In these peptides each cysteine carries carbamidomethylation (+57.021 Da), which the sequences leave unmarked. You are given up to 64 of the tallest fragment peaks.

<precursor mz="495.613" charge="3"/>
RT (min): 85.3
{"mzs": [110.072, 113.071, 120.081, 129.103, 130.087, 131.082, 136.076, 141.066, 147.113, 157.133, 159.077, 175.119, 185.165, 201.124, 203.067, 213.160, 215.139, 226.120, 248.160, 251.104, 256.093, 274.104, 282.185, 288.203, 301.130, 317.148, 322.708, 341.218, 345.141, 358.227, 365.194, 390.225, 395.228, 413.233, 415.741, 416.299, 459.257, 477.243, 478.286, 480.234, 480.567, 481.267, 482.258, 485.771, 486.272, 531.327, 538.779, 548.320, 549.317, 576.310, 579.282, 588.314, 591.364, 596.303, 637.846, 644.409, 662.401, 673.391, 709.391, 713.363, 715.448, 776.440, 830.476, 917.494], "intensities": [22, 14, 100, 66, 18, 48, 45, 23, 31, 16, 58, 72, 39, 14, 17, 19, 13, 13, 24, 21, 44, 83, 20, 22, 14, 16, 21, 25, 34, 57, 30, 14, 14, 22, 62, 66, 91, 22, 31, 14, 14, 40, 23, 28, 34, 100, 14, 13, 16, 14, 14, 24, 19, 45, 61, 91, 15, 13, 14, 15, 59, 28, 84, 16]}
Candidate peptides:
1. LNHIIANINSFTK [99%]
Modifications: none
Calculated monoisotopic mass: 1483.8147 Da
Bond coverage: 10 of 12
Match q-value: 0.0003
Protein match: Pre-mRNA-splicing factor SNU114 (SNU114, P36048)
Measured neutral mass: 1483.817 Da
Order not fixed by the main ion series: L1-H3
Marked peaks: 110.07 -> imm H, 120.08 -> imm F, 129.10 -> y1-H2O, 130.09 -> y1-NH3, 147.11 -> y1, 248.16 -> y2, 365.19 -> b3, 395.23 -> y3, 478.29 -> b4, 482.26 -> y4, 579.28 -> y5-NH3, 591.36 -> b5, 596.30 -> y5, 662.40 -> b6, 709.39 -> y6, 776.44 -> b7

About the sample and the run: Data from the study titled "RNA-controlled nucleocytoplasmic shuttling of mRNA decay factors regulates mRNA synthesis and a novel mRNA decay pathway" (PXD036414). The sample material stems from Saccharomyces cerevisiae. Experimental condition: treatment: anti-FLAG pull-down (bait Xrn1-FLAG); extract: SDS-PAGE in-gel tryptic digest. Enzyme used for proteolysis: trypsin. Spectra were recorded on Q Exactive using HCD fragmentation.